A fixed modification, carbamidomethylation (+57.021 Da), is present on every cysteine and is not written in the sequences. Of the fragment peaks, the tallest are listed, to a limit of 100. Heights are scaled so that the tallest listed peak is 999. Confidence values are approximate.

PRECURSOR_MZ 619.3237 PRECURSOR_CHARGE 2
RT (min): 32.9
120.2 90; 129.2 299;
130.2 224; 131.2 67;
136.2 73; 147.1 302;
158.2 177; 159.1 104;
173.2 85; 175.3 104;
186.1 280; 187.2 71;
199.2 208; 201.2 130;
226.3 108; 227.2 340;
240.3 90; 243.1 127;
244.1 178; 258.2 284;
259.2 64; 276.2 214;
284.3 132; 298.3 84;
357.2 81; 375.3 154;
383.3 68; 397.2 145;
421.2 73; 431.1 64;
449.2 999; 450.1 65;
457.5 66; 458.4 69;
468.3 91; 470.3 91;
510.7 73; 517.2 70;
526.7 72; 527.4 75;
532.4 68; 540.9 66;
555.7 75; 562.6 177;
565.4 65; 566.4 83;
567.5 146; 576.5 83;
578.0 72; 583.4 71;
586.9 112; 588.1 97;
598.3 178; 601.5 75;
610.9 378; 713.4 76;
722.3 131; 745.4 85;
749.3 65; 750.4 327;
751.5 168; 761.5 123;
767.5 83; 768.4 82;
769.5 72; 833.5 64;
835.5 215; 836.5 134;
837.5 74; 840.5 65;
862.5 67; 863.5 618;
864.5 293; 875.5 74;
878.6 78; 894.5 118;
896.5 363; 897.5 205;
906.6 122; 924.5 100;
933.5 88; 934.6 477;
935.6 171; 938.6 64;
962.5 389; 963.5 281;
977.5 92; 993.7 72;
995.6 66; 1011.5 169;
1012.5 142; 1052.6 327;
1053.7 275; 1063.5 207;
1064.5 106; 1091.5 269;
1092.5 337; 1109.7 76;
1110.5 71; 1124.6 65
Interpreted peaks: 147.1 y1+ +K; 276.2 y2+ +E; 375.3 y3+ +V; 601.5 y5+ +LI; 745.4 y7+ +GS; 896.5 y8+ +E[+21.9819]; 449.2 y8++; 995.6 y9+ +V; 1052.6 y10+ +G; 562.6 y11++ +A; 186.1 b2+ +NA; 243.1 b3+ +G; 750.4 b8+; 863.5 b9+ +I; 962.5 b10+ +V; 1091.5 b11+ +E; 129.2 y1-H2O+; 258.2 y2-H2O+; 357.2 y3-H2O+; 583.4 y5-H2O+; 878.6 y8-H2O+; 158.2 a2+; 722.3 a8+; 835.5 a9+; 751.5 b8+ isotope; 864.5 b9+ isotope; 897.5 y8+ isotope; 963.5 b10+ isotope; 1053.7 y10+ isotope
Putative peptide: NAGVEGSLIVEK + a sodium ion in place of a proton (+21.982 Da) (site open), probability 90%

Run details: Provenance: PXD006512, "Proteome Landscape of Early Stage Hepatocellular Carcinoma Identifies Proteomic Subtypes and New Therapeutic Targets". In terms of species, the sample is from Homo sapiens. Peptides were generated by digestion with trypsin. Instrument and fragmentation method: Orbitrap Fusion, HCD. Fragments were measured at unit resolution, so match them within 0.5 m/z.